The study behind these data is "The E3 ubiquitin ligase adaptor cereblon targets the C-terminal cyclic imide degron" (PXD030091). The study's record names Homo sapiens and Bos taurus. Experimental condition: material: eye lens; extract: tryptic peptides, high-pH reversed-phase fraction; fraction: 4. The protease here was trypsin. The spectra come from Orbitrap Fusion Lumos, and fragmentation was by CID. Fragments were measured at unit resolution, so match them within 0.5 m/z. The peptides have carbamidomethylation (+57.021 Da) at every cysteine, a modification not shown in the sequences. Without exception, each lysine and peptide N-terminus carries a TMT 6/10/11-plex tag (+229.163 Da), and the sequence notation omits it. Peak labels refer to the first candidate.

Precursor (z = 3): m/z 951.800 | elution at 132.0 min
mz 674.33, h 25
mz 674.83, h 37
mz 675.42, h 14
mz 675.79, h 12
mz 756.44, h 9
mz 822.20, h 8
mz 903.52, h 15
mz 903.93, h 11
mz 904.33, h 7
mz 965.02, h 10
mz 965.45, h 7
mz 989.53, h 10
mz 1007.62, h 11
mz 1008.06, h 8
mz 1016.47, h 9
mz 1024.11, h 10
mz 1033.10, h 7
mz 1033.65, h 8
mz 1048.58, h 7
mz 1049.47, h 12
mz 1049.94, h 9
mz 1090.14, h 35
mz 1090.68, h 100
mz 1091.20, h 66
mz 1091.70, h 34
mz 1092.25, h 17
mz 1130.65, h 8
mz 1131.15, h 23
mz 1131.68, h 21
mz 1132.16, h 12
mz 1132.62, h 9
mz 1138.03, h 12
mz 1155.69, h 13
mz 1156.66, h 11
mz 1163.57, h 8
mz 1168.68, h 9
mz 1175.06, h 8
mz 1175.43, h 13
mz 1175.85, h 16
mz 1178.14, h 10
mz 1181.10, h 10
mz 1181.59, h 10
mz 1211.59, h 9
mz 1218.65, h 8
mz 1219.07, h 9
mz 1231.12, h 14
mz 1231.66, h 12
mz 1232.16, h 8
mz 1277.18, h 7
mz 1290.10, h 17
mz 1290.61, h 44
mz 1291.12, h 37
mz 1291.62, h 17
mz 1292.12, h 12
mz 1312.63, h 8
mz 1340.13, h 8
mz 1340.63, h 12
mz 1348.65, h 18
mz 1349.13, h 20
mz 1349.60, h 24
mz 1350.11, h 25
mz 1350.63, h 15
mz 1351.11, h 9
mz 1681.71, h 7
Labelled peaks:
m/z 674.33: y6+
m/z 1048.58: y9+ +VCD
m/z 1211.59: y10+ +Y
m/z 1340.63: y11+ +Q[Deamidated]
m/z 1681.71: y14+ +PML
m/z 1049.47: y17++ +FLR
m/z 1131.15: y18++ +Y
m/z 1231.12: y20++ +AE
m/z 756.44: b4+
m/z 1016.47: b6+ +FL
m/z 822.20: b11++
m/z 903.93: b12++ +Y
m/z 1033.10: b14++ +VC
m/z 1090.68: b15++ +D
m/z 1290.61: b19++
m/z 1340.13: b20++ +V
m/z 1155.69: b7-NH3+
m/z 1024.11: b14-H2O++
m/z 1168.68: b17-H2O++
m/z 1156.66: b7-NH3+ 13C
Candidate: YAEYFLRPMLQ[Deamidated]YVCDSSPEVR, probability 98%
Mods: deamidation on Q11; Molecular formula: C126[13C]4H194N29[15N]O38S2; Calculated monoisotopic mass: 2852.3716 Da; Bonds covered: 12 of 20; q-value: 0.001